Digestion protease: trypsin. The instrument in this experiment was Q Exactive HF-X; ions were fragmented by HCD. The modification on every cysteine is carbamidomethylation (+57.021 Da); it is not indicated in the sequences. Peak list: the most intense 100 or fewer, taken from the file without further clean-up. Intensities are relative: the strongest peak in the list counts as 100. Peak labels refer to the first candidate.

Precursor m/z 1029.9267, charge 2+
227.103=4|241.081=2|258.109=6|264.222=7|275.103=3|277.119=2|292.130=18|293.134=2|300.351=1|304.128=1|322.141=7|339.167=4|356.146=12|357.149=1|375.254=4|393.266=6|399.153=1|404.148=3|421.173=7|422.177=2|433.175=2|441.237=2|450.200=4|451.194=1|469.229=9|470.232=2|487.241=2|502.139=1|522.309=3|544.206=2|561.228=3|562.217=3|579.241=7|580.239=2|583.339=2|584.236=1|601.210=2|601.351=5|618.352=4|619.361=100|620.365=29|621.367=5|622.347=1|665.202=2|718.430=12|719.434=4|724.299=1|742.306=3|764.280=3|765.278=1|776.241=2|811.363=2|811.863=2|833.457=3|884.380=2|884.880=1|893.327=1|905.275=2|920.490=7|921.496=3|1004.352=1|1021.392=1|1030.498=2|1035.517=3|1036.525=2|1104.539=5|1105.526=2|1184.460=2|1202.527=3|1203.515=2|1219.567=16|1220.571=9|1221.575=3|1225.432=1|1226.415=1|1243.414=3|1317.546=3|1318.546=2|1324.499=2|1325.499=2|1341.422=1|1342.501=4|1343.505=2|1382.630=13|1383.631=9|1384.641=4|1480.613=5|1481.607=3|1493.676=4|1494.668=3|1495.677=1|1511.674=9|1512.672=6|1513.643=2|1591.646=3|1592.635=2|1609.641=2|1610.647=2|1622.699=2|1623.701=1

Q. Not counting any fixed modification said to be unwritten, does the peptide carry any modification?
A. Yes, it is modified: phosphorylation on S8 and a SILAC label on K17.

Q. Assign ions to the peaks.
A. 264.222 is y2 +LK[Label:2H(4)], 393.266 is y3 +E, 522.309 is y4 +E, 619.361 is y5 +P, 718.430 is y6 +V, 833.457 is y7 +D, 920.490 is y8 +S, 1035.517 is y9 +D, 1317.546 is y11 +DS[Phospho], 1480.613 is y12 +Y, 1609.641 is y13 +E, 322.141 is b3 +SAY, 450.200 is b4 +Q, 579.241 is b5 +E, 742.306 is b6 +Y, 1341.422 is b11, 375.254 is y3-H2O, 601.351 is y5-H2O, 1104.539 is y10-H3PO4, 1219.567 is y11-H3PO4, 1382.630 is y12-H3PO4, 1511.674 is y13-H3PO4, 1591.646 is y13-H2O, 304.128 is b3-H2O, 433.175 is b4-NH3, 561.228 is b5-H2O, 562.217 is b5-NH3, 724.299 is b6-H2O, 1342.501 is b12-H3PO4, 227.103 is internal-PE, 258.109 is internal-QE, 292.130 is internal-YQ, 356.146 is internal-PEE, 421.173 is internal-YQE, 469.229 is internal-PEEL, 584.236 is internal-YQEY, 293.134 is internal-YQ 13C, 357.149 is internal-PEE 13C, 422.177 is internal-YQE 13C, 470.232 is internal-PEEL 13C, 580.239 is b5 13C, 620.365 is y5 13C, 621.367 is y5 13C2, 719.434 is y6 13C, 921.496 is y8 13C, 1036.525 is y9 13C, 1220.571 is y11-H3PO4 13C, 1221.575 is y11-H3PO4 13C2, 1318.546 is y11 13C, 1343.505 is b12-H3PO4 13C, 1383.631 is y12-H3PO4 13C, 1384.641 is y12-H3PO4 13C2, 1481.607 is y12 13C, 1512.672 is y13-H3PO4 13C, 1610.647 is y13 13C

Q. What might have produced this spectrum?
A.
* SAYQEYDS[Phospho]DSDVPEELK[Label:2H(4)] - 99%

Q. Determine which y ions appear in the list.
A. y2, y3, y4, y5, y6, y7, y8, y9, y11, y12 and y13.